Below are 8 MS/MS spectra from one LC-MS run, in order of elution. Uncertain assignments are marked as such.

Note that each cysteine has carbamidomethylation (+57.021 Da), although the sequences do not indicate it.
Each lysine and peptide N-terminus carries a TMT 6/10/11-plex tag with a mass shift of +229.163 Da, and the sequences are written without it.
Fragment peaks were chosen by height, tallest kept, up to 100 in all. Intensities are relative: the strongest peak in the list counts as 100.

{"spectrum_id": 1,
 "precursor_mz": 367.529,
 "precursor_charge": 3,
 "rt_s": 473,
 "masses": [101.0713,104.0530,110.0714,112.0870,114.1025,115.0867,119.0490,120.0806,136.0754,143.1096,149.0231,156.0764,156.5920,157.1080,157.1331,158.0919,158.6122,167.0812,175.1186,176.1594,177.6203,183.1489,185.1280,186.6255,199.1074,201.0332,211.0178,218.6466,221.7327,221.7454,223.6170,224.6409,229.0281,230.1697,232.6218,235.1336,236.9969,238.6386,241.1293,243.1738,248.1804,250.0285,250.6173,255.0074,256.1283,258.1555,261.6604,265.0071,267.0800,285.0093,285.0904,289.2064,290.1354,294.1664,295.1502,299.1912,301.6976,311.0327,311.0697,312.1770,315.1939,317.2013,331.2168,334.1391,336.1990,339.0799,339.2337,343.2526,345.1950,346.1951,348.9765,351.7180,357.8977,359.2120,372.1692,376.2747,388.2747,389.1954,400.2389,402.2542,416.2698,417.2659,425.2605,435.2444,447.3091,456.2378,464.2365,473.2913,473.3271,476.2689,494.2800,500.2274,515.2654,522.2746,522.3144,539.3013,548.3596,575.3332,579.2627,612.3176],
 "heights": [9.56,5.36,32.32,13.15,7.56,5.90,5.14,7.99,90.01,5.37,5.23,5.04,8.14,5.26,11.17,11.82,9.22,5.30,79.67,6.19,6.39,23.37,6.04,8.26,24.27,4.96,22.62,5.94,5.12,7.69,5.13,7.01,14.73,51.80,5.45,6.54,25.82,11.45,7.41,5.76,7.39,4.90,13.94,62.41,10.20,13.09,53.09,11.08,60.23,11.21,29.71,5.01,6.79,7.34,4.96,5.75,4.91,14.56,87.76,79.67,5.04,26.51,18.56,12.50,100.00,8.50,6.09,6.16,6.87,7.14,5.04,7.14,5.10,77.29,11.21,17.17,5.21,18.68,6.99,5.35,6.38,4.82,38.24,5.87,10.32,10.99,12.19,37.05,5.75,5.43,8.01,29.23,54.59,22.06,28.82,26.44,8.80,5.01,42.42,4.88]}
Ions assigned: -
Peptide call: no reliable match
Precursor neutral mass: 1099.565 Da

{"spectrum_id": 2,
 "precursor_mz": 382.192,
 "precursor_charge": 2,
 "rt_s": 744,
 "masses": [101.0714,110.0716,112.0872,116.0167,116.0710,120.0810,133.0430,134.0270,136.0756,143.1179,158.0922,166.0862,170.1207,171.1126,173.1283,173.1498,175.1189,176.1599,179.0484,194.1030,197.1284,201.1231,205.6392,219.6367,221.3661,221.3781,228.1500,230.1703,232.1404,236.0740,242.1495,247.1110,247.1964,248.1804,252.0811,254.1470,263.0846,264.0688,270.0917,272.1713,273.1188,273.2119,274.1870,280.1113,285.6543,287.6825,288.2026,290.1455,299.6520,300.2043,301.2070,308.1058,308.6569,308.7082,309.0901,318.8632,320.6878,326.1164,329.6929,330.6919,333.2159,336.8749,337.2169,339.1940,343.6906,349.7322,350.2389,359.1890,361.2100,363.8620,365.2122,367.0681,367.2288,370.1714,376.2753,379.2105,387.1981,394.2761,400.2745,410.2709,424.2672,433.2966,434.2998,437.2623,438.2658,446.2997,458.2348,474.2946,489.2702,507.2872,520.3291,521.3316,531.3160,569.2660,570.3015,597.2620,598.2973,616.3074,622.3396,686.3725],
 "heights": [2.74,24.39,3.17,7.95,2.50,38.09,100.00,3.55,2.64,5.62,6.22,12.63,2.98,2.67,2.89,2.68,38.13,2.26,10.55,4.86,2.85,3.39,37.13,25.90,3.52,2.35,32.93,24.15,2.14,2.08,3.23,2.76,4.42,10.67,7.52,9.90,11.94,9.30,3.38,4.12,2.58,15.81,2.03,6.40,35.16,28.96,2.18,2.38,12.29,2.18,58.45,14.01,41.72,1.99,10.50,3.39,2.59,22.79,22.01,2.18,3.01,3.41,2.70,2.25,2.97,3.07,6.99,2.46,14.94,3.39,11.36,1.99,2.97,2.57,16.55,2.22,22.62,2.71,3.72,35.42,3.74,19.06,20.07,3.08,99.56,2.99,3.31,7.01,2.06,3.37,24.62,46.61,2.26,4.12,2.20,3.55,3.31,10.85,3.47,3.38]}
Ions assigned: -
Peptide call: unidentified
Precursor neutral mass: 762.369 Da

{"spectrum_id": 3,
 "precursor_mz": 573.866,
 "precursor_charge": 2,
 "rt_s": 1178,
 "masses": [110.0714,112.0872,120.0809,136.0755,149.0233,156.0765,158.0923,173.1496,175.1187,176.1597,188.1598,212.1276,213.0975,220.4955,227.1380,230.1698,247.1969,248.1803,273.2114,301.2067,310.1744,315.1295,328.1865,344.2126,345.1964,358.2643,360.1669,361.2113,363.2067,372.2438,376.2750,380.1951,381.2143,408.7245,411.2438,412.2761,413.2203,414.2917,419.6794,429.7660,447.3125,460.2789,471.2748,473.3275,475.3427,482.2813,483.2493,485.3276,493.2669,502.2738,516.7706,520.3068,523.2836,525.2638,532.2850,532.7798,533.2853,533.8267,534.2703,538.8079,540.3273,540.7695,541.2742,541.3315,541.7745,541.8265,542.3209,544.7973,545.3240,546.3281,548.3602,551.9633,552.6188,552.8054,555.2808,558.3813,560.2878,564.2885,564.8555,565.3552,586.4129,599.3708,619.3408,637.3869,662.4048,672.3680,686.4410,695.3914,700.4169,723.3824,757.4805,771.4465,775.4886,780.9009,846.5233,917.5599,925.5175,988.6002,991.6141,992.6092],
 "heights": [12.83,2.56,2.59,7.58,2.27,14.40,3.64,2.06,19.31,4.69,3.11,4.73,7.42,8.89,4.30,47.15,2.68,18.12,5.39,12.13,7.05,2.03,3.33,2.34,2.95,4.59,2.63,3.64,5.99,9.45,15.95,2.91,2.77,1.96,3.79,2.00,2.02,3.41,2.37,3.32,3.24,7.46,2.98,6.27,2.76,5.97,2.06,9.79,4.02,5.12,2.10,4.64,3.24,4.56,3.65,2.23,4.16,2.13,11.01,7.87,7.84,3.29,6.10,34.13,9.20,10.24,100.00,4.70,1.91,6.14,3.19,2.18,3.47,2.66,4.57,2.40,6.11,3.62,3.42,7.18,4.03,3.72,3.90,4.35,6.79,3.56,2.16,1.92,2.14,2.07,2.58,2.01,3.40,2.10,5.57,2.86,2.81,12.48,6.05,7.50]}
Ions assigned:
mz,ion
230.1698,whole tag
376.2750,y1
301.2067,b1
372.2438,b2
565.3552,p-NH3^2
846.5233,y6
273.2114,a1
358.2643,y1-H2O
599.3708,b4
564.8555,p-H2O^2
775.4886,y5
447.3125,y2
548.3602,y3
757.4805,y5-H2O
700.4169,b5
Peptide call: AAVQTAK, probability 0.60
Precursor neutral mass: 1145.717 Da

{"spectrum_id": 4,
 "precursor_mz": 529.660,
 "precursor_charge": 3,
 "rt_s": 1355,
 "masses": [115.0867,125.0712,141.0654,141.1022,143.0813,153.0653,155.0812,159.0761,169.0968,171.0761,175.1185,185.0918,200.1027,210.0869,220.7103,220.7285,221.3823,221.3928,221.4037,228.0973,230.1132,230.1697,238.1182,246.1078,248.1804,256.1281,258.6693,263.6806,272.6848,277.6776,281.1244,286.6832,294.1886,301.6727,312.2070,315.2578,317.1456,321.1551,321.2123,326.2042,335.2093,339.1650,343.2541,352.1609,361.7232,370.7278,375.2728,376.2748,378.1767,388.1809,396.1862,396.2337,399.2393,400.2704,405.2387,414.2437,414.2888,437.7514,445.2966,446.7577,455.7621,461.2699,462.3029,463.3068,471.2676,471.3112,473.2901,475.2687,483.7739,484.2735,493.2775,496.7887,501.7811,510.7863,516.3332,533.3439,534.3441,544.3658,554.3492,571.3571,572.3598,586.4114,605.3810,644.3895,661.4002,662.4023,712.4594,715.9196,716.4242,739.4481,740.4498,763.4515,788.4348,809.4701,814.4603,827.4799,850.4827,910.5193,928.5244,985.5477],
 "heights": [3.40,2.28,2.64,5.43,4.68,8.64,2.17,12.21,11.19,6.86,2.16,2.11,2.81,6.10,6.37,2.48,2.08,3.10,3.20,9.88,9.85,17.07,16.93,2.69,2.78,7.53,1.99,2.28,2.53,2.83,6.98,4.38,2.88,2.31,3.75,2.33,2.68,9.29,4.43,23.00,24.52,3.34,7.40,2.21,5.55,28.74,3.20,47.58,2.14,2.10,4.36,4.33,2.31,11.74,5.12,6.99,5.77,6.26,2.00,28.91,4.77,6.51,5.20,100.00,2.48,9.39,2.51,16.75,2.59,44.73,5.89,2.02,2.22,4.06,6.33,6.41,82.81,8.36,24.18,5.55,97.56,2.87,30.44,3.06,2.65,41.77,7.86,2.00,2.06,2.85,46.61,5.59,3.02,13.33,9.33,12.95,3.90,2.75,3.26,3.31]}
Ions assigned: -
Peptide call: unassigned
Precursor neutral mass: 1585.958 Da

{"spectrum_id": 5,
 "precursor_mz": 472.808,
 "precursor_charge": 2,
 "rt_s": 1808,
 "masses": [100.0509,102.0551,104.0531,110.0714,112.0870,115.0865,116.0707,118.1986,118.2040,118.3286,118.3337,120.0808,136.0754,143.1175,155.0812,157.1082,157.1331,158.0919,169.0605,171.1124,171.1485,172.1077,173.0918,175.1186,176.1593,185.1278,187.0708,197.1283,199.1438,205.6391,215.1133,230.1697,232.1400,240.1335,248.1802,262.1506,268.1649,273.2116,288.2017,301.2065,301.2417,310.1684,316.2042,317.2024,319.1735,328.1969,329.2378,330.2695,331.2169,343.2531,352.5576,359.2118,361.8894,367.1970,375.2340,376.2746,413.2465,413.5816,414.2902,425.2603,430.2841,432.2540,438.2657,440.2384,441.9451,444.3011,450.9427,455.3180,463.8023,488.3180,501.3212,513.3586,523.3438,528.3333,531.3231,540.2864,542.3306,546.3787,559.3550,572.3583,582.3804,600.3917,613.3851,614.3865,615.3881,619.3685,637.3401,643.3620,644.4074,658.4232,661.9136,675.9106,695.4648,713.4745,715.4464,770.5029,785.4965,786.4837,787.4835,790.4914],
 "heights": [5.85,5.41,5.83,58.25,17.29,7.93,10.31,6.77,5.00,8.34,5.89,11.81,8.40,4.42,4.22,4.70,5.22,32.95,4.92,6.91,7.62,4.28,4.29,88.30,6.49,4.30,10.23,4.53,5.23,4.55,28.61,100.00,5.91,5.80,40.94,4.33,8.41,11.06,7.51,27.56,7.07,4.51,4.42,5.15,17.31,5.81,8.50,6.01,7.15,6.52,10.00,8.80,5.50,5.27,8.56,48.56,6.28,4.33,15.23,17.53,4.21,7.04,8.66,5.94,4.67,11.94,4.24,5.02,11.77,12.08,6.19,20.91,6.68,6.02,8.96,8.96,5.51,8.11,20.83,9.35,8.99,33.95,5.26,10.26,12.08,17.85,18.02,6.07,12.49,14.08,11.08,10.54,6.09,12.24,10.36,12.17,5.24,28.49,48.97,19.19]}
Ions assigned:
mz,ion
230.1697,whole tag
175.1186,y1
600.3917,b4
158.0919,y1-NH3
112.0870,immonium R-NH3
770.5029,b6
444.3011,b2
463.8023,p-H2O^2
582.3804,b4-H2O
288.2017,y2
343.2531,b1
501.3212,b3
328.1969,y3-NH3
157.1082,y1-H2O
Peptide call: LTGVGLR, probability 0.75
Precursor neutral mass: 943.601 Da

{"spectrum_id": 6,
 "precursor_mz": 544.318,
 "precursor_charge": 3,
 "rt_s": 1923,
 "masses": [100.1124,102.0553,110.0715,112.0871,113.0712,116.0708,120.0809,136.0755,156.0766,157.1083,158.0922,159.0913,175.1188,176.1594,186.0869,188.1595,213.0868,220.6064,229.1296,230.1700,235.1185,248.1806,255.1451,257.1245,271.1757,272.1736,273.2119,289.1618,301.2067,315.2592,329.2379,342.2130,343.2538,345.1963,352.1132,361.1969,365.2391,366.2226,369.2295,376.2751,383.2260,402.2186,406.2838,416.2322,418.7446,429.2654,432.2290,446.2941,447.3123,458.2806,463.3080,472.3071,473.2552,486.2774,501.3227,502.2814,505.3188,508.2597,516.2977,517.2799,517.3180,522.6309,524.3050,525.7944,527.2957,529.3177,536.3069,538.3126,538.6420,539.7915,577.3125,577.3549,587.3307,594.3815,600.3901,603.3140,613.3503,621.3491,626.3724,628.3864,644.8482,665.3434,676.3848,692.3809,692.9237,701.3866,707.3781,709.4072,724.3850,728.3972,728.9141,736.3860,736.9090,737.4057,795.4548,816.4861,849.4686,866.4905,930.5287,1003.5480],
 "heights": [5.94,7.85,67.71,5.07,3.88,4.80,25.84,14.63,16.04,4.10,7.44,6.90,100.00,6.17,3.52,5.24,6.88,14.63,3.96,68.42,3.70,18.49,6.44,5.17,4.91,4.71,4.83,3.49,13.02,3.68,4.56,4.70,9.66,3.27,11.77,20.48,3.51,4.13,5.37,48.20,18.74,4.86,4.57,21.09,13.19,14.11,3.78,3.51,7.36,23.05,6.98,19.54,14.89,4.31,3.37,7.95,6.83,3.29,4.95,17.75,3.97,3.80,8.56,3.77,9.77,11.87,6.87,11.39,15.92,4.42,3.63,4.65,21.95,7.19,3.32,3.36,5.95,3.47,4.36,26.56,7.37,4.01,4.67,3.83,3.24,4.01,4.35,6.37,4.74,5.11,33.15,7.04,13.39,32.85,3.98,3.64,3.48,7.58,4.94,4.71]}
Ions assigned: -
Peptide call: unidentified
Precursor neutral mass: 1629.932 Da

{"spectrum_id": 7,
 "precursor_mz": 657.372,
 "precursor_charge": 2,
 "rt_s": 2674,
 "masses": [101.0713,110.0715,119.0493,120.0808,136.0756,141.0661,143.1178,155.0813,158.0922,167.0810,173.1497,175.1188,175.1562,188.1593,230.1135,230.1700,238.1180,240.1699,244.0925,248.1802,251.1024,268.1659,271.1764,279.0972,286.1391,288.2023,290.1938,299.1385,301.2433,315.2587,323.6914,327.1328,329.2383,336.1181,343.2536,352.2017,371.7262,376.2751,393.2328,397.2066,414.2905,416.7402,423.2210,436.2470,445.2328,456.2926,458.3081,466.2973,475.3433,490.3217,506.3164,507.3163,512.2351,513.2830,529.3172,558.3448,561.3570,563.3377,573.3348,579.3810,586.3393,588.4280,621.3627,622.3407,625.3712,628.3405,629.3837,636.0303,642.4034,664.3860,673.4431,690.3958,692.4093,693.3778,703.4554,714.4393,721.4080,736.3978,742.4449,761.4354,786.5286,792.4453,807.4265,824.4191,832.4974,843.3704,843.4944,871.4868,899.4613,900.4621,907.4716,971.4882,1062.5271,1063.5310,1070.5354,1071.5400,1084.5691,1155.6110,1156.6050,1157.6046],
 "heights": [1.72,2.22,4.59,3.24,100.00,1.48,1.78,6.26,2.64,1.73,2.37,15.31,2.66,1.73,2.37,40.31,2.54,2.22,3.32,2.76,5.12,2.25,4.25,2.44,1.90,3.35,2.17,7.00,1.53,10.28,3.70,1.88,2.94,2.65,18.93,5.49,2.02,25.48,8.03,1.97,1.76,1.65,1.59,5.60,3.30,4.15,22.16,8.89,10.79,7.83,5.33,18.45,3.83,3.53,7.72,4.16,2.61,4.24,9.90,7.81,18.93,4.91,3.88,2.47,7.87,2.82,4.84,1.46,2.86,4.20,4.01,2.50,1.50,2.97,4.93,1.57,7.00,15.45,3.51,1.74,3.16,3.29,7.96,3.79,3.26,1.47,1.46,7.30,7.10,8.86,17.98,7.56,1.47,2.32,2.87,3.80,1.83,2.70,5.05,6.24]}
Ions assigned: -
Peptide call: unidentified
Precursor neutral mass: 1312.729 Da
Some peaks fit a peptide that may have been co-isolated: VHIYEPGLEDLVK, charge 3, m/z 657.38; its peaks: y1 376.2751, b2 466.2973, y2 475.3433, b3 579.3810, y3 588.4280, y4 703.4554, b4 742.4449, y5 832.4974, b5 871.4868

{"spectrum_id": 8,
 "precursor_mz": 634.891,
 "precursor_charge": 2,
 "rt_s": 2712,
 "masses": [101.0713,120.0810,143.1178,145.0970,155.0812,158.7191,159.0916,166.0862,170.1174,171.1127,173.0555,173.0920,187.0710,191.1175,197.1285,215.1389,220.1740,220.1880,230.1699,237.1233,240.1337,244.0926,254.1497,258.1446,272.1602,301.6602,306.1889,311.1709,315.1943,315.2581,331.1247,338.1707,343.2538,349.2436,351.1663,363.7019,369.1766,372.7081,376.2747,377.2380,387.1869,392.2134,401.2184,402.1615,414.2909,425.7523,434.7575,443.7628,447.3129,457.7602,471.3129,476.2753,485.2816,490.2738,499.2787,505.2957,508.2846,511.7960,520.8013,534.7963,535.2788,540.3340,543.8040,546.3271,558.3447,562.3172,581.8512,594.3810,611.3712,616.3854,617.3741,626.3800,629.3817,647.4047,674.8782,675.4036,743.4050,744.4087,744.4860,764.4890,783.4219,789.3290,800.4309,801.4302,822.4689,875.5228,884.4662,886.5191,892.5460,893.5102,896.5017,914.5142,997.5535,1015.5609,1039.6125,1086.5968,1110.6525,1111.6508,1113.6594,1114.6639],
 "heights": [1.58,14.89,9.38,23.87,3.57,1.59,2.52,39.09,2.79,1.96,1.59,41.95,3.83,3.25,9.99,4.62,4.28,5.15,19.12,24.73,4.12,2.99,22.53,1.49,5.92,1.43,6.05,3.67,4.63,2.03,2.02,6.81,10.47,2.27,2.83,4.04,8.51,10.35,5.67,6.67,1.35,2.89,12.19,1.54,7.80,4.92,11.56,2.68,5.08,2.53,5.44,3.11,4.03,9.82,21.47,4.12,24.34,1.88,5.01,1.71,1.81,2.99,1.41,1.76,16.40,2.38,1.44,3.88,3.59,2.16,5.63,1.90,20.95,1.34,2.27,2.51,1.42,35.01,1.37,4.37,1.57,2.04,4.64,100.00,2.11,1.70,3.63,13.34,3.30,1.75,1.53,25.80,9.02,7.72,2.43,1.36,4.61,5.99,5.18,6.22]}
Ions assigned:
mz,ion
230.1699,whole tag
120.0810,immonium F
377.2380,b1
376.2747,y1
447.3129,y2
764.4890,y5
505.2957,b2
594.3810,y3
892.5460,y6
675.4036,b4
562.3172,b3
349.2436,a1
822.4689,b5
626.3800,p-NH3^2
893.5102,b6
875.5228,y6-NH3
101.0713,immonium Q
647.4047,a4
Peptide call: FQGLFAK, probability 0.75
Precursor neutral mass: 1267.767 Da

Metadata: Organism of origin: Oceanidesulfovibrio marinus. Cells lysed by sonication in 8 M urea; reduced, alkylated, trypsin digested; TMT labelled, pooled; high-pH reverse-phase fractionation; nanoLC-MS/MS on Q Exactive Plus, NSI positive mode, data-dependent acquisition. Sample details: run type: fraction series; strain: CS1; material: cells. Digested with trypsin. Fragmentation: HCD; instrument: Q Exactive Plus.